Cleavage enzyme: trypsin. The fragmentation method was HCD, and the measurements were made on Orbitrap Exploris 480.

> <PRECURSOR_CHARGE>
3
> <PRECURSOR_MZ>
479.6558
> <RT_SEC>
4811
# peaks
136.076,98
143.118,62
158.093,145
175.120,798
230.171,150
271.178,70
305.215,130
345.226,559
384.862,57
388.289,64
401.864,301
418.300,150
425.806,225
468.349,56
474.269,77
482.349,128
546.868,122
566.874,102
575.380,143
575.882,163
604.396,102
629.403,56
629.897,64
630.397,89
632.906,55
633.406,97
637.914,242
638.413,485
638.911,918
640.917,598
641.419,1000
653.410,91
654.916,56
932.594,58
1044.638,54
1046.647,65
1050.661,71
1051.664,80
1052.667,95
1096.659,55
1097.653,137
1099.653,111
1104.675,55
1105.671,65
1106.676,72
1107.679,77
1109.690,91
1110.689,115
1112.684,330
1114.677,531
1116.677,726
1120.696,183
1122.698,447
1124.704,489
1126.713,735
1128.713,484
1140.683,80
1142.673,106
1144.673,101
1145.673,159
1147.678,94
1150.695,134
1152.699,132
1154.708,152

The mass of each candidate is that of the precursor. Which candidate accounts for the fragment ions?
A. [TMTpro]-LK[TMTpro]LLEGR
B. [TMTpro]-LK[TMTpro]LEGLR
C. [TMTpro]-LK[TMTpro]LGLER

Answer: B, [TMTpro]-LK[TMTpro]LEGLR. Matched b and y ions: 5 for A, 8 for B and 5 for C.

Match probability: 0.99
Interpreted peaks:
  158.093 y1-NH3
  175.120 y1
  271.178 y2-NH3
  305.215 cleaved tag
  345.226 y3
  418.300 b1
  425.806 b2++
  474.269 y4
  482.349 b3++
  546.868 b4++
  575.380 b5++
  575.882 b5++ M+1